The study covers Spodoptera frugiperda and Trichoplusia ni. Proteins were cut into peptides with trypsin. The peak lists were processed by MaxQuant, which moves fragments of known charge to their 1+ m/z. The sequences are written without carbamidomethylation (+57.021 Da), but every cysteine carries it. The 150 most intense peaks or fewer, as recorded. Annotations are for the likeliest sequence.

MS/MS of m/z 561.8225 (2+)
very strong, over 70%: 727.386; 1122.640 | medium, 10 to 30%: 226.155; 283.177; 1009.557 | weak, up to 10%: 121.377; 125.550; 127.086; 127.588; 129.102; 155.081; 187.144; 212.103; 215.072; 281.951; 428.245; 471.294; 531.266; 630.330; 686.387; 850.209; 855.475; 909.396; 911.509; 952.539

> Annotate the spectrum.
531.266 -> y7, 630.330 -> y8, 727.386 -> y9, 855.475 -> y10, 428.245 -> y10++, 952.539 -> y11, 1009.557 -> y12, 1122.640 -> precursor, 127.086 -> int(GP-CO), 155.081 -> int(GP), 226.155 -> int(PK), 283.177 -> int(GPK)

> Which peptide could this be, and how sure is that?
IGPKPVGGGGAGR
Probability correct: 99%

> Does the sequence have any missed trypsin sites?
The peptide contains none.

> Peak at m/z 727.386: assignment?
Ion y9 is the peak at m/z 727.386: the last 9 residues (PVGGGGAGR), charge 1+.

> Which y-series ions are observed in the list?
y7, y8, y9, y10, y11 and y12.

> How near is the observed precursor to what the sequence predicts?
The computed m/z is 561.8225; the error is therefore -0.1 ppm.